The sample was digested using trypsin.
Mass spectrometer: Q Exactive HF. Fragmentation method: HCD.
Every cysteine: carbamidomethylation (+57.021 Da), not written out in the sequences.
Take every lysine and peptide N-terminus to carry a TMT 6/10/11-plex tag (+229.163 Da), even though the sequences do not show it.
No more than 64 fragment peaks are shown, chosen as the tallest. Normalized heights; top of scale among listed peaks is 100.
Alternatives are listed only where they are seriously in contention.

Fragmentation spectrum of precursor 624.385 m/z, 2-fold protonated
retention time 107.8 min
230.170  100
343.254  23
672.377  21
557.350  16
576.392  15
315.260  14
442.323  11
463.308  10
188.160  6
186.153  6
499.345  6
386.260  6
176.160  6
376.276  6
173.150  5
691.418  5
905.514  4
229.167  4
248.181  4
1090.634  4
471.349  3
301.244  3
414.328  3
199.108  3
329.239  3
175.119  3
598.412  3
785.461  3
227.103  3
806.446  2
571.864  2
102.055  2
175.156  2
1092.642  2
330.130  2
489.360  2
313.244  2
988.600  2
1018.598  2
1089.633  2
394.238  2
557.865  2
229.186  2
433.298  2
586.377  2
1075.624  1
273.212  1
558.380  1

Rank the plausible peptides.
LVDDIKS
Probability correct: 99%
Also possible: -

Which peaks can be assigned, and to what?
y_2 463.308 | y_3 576.392 | y_4 691.418 | y_5 806.446 | y_6 905.514 | b_1 343.254 | b_2 442.323 | b_3 557.350 | b_4 672.377 | b_5 785.461 | b_6++ 571.864 | y_3-H2O 558.380 | a_1 315.260 | a_2 414.328 | int. VDD 330.130 | int. DIK 586.377 | cleaved tag 230.170